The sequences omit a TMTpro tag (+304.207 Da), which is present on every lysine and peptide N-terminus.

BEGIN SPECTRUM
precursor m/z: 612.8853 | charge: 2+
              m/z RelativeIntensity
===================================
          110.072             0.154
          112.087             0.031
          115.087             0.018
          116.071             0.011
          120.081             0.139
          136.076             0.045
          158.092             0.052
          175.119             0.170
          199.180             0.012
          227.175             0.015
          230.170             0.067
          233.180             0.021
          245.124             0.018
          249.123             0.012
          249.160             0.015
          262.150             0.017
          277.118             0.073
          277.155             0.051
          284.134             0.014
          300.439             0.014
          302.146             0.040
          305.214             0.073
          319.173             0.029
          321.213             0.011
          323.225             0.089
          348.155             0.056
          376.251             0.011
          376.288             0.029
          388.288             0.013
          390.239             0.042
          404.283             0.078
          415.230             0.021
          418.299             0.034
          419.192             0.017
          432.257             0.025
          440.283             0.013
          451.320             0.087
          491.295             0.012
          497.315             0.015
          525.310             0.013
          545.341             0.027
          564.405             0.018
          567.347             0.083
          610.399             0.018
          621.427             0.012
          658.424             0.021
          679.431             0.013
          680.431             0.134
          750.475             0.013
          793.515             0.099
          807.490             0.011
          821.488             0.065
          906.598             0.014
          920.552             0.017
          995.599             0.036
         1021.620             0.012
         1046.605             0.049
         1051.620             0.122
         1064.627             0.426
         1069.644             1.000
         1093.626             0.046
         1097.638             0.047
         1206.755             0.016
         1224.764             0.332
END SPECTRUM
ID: VYLLIGSR
Reliability: 99%
Modifications: only the fixed ones | Precursor mass error: -0.2 ppm | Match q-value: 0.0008 | Taxon: Homo sapiens | Residues whose order the peaks leave open: none
Peaks accounted for:
m/z 112.087: immonium R-NH3
m/z 136.076: immonium Y
m/z 158.092: y1-NH3
m/z 175.119: y1
m/z 245.124: y2-NH3
m/z 262.150: y2
m/z 302.146: y3-NH3
m/z 305.214: tag ion
m/z 319.173: y3
m/z 376.288: a1
m/z 390.239: int YLL
m/z 404.283: b1
m/z 415.230: y4-NH3
m/z 432.257: y4
m/z 545.341: y5
m/z 567.347: b2
m/z 658.424: y6
m/z 680.431: b3
m/z 793.515: b4
m/z 821.488: y7
m/z 906.598: b5
m/z 1224.764: precursor

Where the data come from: Taxon: Homo sapiens. enzyme=trypsin. Instrument = Q Exactive HF-X. Note that fragments of known charge are reported as if singly charged.